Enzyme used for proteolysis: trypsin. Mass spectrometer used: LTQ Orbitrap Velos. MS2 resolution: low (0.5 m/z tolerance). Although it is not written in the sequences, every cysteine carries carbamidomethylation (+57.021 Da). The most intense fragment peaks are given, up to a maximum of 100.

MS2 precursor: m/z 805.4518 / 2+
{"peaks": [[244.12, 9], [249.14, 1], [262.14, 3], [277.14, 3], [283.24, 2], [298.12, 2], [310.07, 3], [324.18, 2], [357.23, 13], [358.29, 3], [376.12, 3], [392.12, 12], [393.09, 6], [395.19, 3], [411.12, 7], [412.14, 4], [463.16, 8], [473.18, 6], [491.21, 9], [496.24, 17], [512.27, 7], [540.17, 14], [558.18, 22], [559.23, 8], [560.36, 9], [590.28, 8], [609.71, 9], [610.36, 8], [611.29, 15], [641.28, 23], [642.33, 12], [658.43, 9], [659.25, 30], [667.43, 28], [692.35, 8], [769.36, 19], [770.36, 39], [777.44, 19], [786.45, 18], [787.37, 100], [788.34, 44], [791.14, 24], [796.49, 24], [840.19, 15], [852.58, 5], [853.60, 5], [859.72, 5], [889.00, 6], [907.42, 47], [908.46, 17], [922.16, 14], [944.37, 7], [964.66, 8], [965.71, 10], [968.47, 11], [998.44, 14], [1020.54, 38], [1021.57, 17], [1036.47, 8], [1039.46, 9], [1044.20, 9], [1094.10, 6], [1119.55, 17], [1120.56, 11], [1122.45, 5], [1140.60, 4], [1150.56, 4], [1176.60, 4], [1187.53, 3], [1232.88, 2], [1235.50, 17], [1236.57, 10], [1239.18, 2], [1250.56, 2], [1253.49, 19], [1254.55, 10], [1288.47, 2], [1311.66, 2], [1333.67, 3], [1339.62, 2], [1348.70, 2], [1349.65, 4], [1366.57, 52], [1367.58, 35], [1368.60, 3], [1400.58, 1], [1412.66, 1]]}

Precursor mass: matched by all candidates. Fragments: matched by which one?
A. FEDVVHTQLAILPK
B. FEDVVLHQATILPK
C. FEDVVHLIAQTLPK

Choose B, FEDVVLHQATILPK. Ion matches (b and y): 15 for A, 21 for B and 16 for C.

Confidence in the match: very strong, 99%
Matched peaks: y2 at 244.12, b2 at 277.14, y3 at 357.23, y3 isotope at 358.29, b3 at 392.12, a4 at 463.16, b4-H2O at 473.18, b4 at 491.21, y10++ at 560.36, b5 at 590.28, y11++ at 609.71, y6 at 642.33, y12-H2O++ at 658.43, y12++ at 667.43, y7 at 770.36, parent-H2O++ at 796.49, b7 at 840.19, y8 at 907.42, y8 isotope at 908.46, b8 at 968.47, y9 at 1020.54, y9 isotope at 1021.57, b9 at 1039.46, y10 at 1119.55, y10 isotope at 1120.56, b10-H2O at 1122.45, b11-H2O at 1235.50, b11-H2O isotope at 1236.57, b11 at 1253.49, b11 isotope at 1254.55, y12 at 1333.67, b12-H2O at 1348.70, b12-NH3 at 1349.65, b12 at 1366.57, b12 isotope at 1367.58